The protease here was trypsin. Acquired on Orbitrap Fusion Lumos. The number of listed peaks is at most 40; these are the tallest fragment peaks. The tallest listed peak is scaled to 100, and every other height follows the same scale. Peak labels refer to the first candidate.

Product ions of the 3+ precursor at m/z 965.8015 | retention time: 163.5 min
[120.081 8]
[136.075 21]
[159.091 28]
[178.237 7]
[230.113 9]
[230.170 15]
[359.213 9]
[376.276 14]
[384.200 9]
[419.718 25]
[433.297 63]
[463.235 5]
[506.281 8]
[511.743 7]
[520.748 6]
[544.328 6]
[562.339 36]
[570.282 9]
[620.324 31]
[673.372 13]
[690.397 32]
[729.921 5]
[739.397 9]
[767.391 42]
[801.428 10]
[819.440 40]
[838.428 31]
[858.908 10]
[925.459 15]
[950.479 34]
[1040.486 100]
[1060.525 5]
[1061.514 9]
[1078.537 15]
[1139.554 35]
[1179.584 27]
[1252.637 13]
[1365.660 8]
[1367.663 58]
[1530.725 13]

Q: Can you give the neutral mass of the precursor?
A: In daltons, 2894.383, from (m/z − 1.00728) × 3.

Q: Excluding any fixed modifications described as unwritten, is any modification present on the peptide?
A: Yes. Mods: a TMT 6/10/11-plex tag on the N-terminus and a TMT 6/10/11-plex tag on K20.

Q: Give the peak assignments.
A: y1 +K(tmt) (376.276) | y2 +G (433.297) | y3 +E (562.339) | y4 +Q (690.397) | y5 +E (819.440) | y6 +M (950.479) | y7 +Q (1078.537) | y8 +T (1179.584) | y9 +W (1365.660) | b1 +(tmt)-E (359.213) | b2 +F (506.281) | b3 +N (620.324) | b4 +F (767.391) | b5 +A (838.428) | b6 +S (925.459) | b7 +D (1040.486) | b8 +V (1139.554) | b9 +L (1252.637) | b10 +D (1367.663) | b11 +Y (1530.725) | y3-H2O (544.328) | y4-NH3 (673.372) | y5-H2O (801.428) | y7-H2O (1060.525) | y7-NH3 (1061.514) | a4 (739.397) | internal TQ (230.113) | Imm-F (120.081) | Imm-Y (136.075) | Imm-W (159.091) | tag ion (230.170)

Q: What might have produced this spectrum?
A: (tmt)-EFNFASDVLDYWTQMEQEGK(tmt)
Estimated probability: 99%